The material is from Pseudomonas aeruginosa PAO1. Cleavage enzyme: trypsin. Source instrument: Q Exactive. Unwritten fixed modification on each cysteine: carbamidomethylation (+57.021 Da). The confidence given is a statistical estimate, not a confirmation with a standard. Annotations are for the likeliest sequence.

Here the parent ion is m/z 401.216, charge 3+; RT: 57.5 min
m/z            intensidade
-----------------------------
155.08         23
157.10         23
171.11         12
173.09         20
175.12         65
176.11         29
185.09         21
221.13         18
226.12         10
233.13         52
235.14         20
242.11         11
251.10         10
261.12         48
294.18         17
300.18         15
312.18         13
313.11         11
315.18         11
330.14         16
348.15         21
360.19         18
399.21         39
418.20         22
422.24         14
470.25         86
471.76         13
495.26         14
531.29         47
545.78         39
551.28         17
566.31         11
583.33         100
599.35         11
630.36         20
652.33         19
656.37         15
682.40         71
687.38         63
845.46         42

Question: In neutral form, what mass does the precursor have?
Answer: 1200.626 Da, where the mass equals 3 times (m/z − 1.00728).

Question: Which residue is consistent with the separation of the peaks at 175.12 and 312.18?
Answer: A residue mass of 137.06, that of histidine (H), matches the observed gap of 137.06.

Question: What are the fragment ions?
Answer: 175.12 -> y1, 312.18 -> y2, 399.21 -> y3, 470.25 -> y4, 583.33 -> y5, 682.40 -> y6, 845.46 -> y7, 471.76 -> y8++, 173.09 -> b2, 566.31 -> y5-NH3, 155.08 -> b2-H2O, 242.11 -> b3-H2O, 157.10 -> int(SP-CO), 185.09 -> int(SP), 233.13 -> int(PY-CO), 261.12 -> int(PY), 330.14 -> int(SPY-H2O), 348.15 -> int(SPY), 360.19 -> int(PYV)

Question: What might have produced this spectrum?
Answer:
- ATSPYVLASHR	0.99